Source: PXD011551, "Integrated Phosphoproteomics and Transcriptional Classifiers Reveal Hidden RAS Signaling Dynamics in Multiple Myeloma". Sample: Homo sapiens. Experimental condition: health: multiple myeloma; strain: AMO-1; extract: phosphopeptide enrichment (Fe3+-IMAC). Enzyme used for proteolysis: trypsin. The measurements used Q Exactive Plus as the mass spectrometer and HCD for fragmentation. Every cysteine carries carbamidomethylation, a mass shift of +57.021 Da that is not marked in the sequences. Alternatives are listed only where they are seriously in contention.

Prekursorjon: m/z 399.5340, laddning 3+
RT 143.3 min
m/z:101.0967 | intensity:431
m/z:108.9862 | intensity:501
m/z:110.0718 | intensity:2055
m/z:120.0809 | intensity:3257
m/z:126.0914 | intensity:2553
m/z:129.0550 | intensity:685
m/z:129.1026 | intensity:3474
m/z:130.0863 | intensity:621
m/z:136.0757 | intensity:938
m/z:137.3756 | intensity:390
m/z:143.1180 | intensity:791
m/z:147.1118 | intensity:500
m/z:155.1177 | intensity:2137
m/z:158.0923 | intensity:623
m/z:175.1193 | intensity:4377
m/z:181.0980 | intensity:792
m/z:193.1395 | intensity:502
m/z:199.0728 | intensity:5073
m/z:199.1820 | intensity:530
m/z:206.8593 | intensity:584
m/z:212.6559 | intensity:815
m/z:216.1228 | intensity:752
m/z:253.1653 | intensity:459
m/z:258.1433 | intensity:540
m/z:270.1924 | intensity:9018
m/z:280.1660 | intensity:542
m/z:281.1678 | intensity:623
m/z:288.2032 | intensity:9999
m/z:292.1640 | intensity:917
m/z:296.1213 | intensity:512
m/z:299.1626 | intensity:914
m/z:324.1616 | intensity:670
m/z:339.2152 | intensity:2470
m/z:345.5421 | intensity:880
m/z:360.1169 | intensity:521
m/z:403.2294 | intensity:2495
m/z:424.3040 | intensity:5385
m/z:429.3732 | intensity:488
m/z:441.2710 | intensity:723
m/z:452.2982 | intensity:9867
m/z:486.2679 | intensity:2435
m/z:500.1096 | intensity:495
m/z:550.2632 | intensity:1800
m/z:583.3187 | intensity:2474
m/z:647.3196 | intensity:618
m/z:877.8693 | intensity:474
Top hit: RLS[+79.9663]LPM[+15.9949]DIR
Reliability: 99%
Formula: C47H86N15O17PS; Error: +1.4 ppm; Matched intensity: 54%; Bond coverage: 5 of 8; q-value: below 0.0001; Protein: Cyclin-dependent kinase 18 (CDK18, Q07002); Protein positions: 96-104; Taxon: Homo sapiens
What each peak is: 158.09 y_1-NH3, 175.12 y_1, 253.17 b_2-NH3, 270.19 b_2, 288.20 y_2, 324.16 b_5 2+, 339.22 b_3-H3PO4, 403.23 y_3, 452.30 b_4-H3PO4, 486.27 y_4-CH4SO, 550.26 y_4, 583.32 y_5-CH4SO, 647.32 b_5